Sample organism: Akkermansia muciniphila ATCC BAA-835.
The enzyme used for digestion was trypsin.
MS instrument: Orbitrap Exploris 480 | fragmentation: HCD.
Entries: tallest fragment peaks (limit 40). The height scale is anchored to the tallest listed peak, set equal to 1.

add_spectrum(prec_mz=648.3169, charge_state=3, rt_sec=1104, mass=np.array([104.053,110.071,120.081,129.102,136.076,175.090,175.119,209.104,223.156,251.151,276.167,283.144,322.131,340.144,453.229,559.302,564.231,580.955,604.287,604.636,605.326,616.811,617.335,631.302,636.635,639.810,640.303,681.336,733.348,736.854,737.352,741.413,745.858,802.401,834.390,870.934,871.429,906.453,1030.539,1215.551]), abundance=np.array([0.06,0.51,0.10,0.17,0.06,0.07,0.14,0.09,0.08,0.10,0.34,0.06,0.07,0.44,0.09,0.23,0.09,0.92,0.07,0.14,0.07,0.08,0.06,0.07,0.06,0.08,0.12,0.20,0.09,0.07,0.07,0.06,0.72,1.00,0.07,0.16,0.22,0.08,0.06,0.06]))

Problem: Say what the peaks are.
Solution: 175.119 (y_1); 276.167 (y_2); 559.302 (y_9(2+)); 616.811 (y_10(2+)); 681.336 (y_11(2+)); 745.858 (y_12(2+)); 802.401 (y_13(2+)); 870.934 (y_14(2+)); 580.955 (y_14(3+)); 906.453 (y_15(2+)); 604.636 (y_15(3+)); 340.144 (b_3); 453.229 (b_4); 834.390 (b_14(2+)); 736.854 (y_12-H2O(2+)); 737.352 (y_12-NH3(2+)); 322.131 (b_3-H2O); 175.090 (a_2); 209.104 (int. AH); 223.156 (int. HL-CO); 251.151 (int. HL); 104.053 (imm(M)); 110.071 (imm(H)); 871.429 (y_14(2+) iso1)

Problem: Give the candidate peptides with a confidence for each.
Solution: {"MAHLEEDENTRVLETR": "confident, 99%"}